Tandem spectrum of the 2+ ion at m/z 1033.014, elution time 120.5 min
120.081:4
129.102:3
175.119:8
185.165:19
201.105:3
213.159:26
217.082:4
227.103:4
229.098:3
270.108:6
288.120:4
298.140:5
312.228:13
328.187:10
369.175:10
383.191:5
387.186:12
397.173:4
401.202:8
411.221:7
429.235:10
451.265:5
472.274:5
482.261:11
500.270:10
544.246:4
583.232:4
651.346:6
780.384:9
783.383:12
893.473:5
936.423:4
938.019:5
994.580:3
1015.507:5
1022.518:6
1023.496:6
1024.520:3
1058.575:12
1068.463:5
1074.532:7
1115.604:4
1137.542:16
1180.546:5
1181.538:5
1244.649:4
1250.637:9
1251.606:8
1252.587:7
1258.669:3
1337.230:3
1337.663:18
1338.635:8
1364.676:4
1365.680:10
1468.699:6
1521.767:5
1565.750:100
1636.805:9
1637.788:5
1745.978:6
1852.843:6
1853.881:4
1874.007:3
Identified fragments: {"175.119": "y(1)", "451.265": "y(3)", "651.346": "y(5)", "780.384": "y(6)", "893.473": "y(7)", "1022.518": "y(8)", "1137.542": "y(9)", "1250.637": "y(10)", "1337.663": "y(11)", "1468.699": "y(12)", "1565.750": "y(13)", "783.383": "y(13)²⁺", "1636.805": "y(14)", "1852.843": "y(16)", "213.159": "b(2)", "328.187": "b(3)", "429.235": "b(4)", "500.270": "b(5)", "411.221": "b(4)-H2O", "482.261": "b(5)-H2O", "185.165": "a(2)", "472.274": "a(5)", "201.105": "int(PM-CO)", "217.082": "int(DT)", "229.098": "int(PM)", "270.108": "int(DTA-H2O)", "288.120": "int(DTA)", "387.186": "int(VDTA)", "544.246": "int(PMSLD)"}
Hits:
* IVDTAPMSLDEIEAEYLR - 0.99
Modified residues: none
Calculated monoisotopic mass: 2064.0085 Da
Intensity explained: 64%
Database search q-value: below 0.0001
Observed mass: 2064.013 Da

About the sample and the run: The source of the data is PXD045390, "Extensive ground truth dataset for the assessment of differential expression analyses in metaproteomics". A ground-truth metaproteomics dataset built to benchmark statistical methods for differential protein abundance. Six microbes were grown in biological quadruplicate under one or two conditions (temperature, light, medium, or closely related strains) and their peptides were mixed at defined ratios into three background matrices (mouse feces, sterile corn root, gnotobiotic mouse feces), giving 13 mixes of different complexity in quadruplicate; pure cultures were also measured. Cleavage enzyme: trypsin. Fragmentation by HCD; spectra measured on Orbitrap Exploris 480.